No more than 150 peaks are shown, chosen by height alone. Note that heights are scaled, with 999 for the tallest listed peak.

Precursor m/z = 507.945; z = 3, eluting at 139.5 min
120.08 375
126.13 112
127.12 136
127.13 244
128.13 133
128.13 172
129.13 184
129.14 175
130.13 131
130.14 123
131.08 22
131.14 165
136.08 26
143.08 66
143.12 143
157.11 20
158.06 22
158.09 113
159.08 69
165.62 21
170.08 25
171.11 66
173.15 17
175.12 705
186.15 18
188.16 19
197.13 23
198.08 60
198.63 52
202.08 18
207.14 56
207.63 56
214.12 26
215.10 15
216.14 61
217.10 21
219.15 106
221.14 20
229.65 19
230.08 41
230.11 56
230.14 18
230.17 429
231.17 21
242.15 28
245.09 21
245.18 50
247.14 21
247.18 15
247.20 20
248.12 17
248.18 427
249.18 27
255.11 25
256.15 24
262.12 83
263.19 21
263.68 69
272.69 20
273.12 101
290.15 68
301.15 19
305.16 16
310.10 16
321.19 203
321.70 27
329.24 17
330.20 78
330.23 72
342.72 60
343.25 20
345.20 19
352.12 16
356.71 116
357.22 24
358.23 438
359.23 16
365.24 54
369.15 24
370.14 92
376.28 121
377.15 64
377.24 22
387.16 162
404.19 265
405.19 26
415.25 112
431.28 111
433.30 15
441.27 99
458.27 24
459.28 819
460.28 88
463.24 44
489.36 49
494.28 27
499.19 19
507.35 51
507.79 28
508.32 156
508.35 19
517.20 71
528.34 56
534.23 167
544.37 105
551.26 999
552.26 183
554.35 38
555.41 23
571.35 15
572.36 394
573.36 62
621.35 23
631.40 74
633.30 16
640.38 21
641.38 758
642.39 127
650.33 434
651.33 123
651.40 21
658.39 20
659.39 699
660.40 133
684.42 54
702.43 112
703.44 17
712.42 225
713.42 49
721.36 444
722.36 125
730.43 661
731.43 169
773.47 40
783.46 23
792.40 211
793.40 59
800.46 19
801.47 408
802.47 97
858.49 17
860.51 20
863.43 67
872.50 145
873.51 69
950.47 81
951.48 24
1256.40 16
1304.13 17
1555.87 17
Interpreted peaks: 175.12 is y1, 290.15 is y2, 404.19 is y3, 551.26 is y4, 650.33 is y5, 721.36 is y6, 792.40 is y7, 863.43 is y8, 950.47 is y9, 358.23 is b1, 459.28 is b2, 572.36 is b3, 659.39 is b4, 730.43 is b5, 801.47 is b6, 872.50 is b7, 157.11 is y1-H2O, 158.09 is y1-NH3, 273.12 is y2-NH3, 387.16 is y3-NH3, 534.23 is y4-NH3, 633.30 is y5-NH3, 441.27 is b2-H2O, 554.35 is b3-H2O, 641.38 is b4-H2O, 712.42 is b5-H2O, 783.46 is b6-H2O, 330.23 is a1, 431.28 is a2, 544.37 is a3, 631.40 is a4, 702.43 is a5, 773.47 is a6, 131.08 is int(SA-CO), 143.08 is int(AA), 143.12 is int(AV-CO), 159.08 is int(SA), 171.11 is int(AV), 202.08 is int(ND-CO), 214.12 is int(AAA), 219.15 is int(VF-CO), 230.08 is int(ND), 230.11 is int(SAA), 242.15 is int(AAV), 247.14 is int(VF), 262.12 is int(FN), 301.15 is int(SAAA), 377.15 is int(FND), 120.08 is F immonium, 230.17 is whole tag, 126.13 is reporter ion, 127.12 is reporter ion, 127.13 is reporter ion, 128.13 is reporter ion, 128.13 is reporter ion, 129.13 is reporter ion, 129.14 is reporter ion, 130.13 is reporter ion, 130.14 is reporter ion, 131.14 is reporter ion, 231.17 is whole tag 13C, 359.23 is b1 13C, 405.19 is y3 13C, 460.28 is b2 13C, 552.26 is y4 13C, 573.36 is b3 13C, 642.39 is b4-H2O 13C, 651.33 is y5 13C, 660.40 is b4 13C, 703.44 is a5 13C, 713.42 is b5-H2O 13C, 722.36 is y6 13C, 731.43 is b5 13C, 793.40 is y7 13C, 802.47 is b6 13C, 873.51 is b7 13C, 951.48 is y9 13C
Best hit: (tmt)-QTLSAAAVFNDR, 99%
PTMs: a TMT 6/10/11-plex tag on the N-terminus; Explained intensity: 81%; Backbone bonds with an ion: 11 of 11; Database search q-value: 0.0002

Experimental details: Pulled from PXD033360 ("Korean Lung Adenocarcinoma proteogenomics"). The material is from Homo sapiens. Sample details: material: lung tissue; clinical group: never-smoker lung adenocarcinoma without EGFR or ALK alteration; extract: tryptic peptides, high-pH reversed-phase fraction, global proteome; fraction: 19. Protein cleavage by trypsin. Recorded with HCD fragmentation (instrument: Q Exactive).